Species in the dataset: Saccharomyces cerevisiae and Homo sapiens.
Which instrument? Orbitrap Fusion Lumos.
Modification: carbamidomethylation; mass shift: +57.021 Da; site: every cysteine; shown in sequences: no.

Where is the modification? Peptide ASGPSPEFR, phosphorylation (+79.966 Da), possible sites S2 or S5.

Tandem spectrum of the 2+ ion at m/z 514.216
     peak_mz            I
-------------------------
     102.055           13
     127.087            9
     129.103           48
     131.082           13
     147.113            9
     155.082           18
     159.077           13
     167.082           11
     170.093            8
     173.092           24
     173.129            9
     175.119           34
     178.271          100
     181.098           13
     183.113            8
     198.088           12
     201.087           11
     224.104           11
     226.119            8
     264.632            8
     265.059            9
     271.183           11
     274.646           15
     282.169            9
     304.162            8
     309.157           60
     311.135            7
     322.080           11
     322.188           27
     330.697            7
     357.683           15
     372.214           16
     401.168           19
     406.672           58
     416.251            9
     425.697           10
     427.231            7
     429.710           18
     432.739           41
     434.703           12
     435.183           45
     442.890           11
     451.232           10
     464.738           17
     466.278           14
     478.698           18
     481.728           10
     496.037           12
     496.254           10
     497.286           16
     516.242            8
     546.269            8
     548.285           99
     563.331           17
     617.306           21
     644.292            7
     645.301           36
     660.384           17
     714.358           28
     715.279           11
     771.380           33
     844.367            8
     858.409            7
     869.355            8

Compatible with b2 at 159.077, y6(2+) at 406.672 and y7(2+) at 435.183: S5. Not compatible: S2. With the modification at S5, the peptide reads ASGPS[Phospho]PEFR.

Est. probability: 0.99
Annotation:
102.055,imm(E)
127.087,internal-GP-CO
131.082,a2
155.082,internal-GP
159.077,b2
175.119,y1
198.088,b3-H2O
265.059,internal-PS[Phospho]
274.646,y4(2+)
309.157,y5-H3PO4(2+)
322.080,internal-GPS[Phospho]
322.188,y2
357.683,y6-H3PO4(2+)
406.672,y6(2+)
429.710,y8-H3PO4(2+)
435.183,y7(2+)
451.232,y3
478.698,y8(2+)
548.285,y4
617.306,y5-H3PO4
714.358,y6-H3PO4
715.279,y5
771.380,y7-H3PO4
858.409,y8-H3PO4
869.355,y7